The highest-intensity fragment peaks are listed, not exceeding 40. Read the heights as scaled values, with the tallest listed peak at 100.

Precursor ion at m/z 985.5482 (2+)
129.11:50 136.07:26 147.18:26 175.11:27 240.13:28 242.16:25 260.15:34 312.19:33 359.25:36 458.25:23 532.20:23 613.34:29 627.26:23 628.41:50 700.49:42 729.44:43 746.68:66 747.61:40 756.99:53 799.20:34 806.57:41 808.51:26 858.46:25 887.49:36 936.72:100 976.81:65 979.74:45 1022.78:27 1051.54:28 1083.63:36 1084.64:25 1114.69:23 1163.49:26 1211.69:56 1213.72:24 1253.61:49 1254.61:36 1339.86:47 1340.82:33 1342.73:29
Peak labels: 129.11 -> y1-H2O; 147.18 -> y1; 242.16 -> y2-H2O; 260.15 -> y2; 359.25 -> y3; 458.25 -> y4; 532.20 -> b7; 613.34 -> b8-H2O; 628.41 -> y6; 700.49 -> b15^2; 756.99 -> b16^2; 799.20 -> y15^2; 806.57 -> b17^2; 887.49 -> b10; 976.81 -> parent-H2O^2; 1083.63 -> y10; 1084.64 -> y10 iso1; 1114.69 -> b12; 1211.69 -> y11; 1339.86 -> y12; 1340.82 -> y12 iso1; 1342.73 -> b14
Peptide candidates:
- GGSGDSAVKQVQIDGLVVLK - near certain
PTMs: none | Chemical formula: C85H148N24O29 | Matched intensity: 55% | From protein: Eukaryotic translation initiation factor 3 subunit H (Eif3h, Q91WK2) | Protein positions: 29-48 | Taxon: Mus musculus

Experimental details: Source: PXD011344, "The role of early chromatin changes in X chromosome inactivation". The sample is from Mus musculus. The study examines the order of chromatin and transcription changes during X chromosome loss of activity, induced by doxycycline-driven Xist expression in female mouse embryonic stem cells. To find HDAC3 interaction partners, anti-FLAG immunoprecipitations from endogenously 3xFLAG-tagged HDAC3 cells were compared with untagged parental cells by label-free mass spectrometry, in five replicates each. Recorded for this sample: strain: TX1072 female embryonic stem cell line or derived clone; material: embryonic stem cell nuclear extract; extract: anti-FLAG immunoprecipitation, on-bead digest. Peptides were generated by digestion with trypsin. Data were collected with HCD fragmentation on Orbitrap Fusion. MS2 resolution: low (0.5 m/z tolerance).